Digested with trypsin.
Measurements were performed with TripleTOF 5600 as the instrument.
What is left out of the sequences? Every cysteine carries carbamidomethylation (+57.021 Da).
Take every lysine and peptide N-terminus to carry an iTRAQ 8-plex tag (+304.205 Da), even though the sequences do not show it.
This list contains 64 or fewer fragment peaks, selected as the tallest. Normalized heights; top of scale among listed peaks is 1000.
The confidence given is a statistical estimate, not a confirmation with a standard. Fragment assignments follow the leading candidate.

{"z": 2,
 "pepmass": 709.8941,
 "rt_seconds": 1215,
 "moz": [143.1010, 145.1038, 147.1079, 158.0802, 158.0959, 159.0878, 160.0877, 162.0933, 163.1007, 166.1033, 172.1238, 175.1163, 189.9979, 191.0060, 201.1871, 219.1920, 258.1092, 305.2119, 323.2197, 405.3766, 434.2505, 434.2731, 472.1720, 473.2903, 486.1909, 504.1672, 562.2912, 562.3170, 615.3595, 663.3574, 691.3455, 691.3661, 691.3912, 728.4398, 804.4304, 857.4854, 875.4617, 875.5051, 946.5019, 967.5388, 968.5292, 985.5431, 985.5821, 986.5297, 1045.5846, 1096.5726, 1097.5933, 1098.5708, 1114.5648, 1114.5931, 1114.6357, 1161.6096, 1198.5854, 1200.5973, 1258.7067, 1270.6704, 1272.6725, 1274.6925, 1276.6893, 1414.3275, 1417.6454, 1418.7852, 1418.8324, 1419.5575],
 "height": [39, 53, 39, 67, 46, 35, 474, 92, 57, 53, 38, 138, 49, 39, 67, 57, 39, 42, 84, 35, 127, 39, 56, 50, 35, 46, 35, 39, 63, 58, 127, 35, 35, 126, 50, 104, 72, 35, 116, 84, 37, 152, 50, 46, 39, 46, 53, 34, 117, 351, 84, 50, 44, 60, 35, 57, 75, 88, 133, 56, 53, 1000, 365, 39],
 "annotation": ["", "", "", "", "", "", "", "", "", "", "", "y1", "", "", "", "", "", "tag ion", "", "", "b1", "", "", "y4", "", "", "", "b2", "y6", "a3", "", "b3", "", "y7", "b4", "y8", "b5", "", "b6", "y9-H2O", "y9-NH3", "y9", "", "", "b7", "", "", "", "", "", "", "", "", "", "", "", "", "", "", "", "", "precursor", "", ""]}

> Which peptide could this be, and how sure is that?
EQEIAAVQAR
Confidence: 99%

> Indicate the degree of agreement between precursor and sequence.
The calculated m/z equals 709.8989; accordingly, the error equals -6.7 ppm.

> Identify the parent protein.
Ribosome-binding protein 1 (Rrbp1, Q99PL5), residues 955 to 964.

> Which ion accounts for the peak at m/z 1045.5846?
Identity of m/z 1045.5846: b7 - the first 7 residues (EQEIAAV), charge 1+.

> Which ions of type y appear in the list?
y1, y4, y6, y7, y8 and y9.